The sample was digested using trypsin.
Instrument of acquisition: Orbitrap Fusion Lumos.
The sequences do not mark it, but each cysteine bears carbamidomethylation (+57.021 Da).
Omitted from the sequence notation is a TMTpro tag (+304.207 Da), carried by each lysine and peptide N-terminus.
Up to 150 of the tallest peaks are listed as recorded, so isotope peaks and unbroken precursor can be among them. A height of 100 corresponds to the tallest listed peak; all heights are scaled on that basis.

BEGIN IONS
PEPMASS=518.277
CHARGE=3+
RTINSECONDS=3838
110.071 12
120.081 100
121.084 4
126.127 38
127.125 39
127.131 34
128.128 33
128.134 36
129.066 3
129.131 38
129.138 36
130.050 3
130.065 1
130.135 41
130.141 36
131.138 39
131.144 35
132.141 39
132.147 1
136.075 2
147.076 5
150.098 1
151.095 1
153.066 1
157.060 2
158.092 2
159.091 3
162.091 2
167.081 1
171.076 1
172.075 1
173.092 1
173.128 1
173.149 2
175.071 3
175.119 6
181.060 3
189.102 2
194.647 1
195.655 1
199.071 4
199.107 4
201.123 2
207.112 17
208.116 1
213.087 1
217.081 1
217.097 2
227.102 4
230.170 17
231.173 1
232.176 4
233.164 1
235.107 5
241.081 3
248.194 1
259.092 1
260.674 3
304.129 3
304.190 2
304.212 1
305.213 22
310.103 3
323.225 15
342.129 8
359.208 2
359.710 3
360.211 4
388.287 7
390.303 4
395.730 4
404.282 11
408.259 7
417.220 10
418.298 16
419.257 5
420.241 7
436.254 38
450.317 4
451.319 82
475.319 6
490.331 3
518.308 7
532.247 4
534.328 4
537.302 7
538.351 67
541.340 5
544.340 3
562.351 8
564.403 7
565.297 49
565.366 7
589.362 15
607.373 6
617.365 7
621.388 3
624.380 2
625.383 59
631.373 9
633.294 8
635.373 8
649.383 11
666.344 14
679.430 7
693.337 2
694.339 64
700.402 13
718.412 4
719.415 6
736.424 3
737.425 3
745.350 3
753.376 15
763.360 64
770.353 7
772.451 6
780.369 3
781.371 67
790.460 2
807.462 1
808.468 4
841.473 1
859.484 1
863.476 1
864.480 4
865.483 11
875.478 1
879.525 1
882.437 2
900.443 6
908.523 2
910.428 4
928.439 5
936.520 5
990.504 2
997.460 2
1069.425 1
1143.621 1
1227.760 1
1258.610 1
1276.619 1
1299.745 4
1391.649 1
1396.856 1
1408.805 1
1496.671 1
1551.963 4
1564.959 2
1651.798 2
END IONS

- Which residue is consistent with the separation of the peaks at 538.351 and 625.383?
  A difference of 87.032 is observed; it matches serine (S), residue mass 87.032.

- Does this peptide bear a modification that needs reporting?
  No, none to report.

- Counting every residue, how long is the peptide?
  It contains 8 residues.

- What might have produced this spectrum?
  - MEESFSSK (near certain)

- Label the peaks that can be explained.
  Imm-F (120.081) | Imm-F iso1 (121.084) | reporter (126.127) | reporter (127.125) | reporter (127.131) | reporter (128.128) | reporter (128.134) | reporter (129.131) | reporter (129.138) | reporter (130.135) | reporter (130.141) | reporter (131.138) | reporter (131.144) | reporter (132.141) | reporter (132.147) | internal-SS-CO (147.076) | internal-SS-H2O (157.060) | internal-SS (175.071) | internal-ES-H2O (199.071) | internal-SF-CO (207.112) | internal-SF-CO iso1 (208.116) | internal-ES (217.081) | internal-SF-H2O (217.097) | internal-SF (235.107) | internal-EE-H2O (241.081) | internal-EE (259.092) | y(2)-H2O 2+ (260.674) | y(3)-H2O 2+ (304.190) | whole tag (305.213) | a(1) (408.259) | b(1) (436.254) | y(1) (451.319) | a(2) (537.302) | y(2) (538.351) | b(2) (565.297) | y(3)-H2O (607.373) | y(3) (625.383) | a(3) (666.344) | b(3) (694.339) | a(4) (753.376) | b(4)-H2O (763.360) | y(4) (772.451) | b(4) (781.371) | y(5)-H2O (841.473) | y(5) (859.484) | a(5) (900.443) | b(5)-H2O (910.428) | b(5) (928.439) | b(6)-H2O (997.460)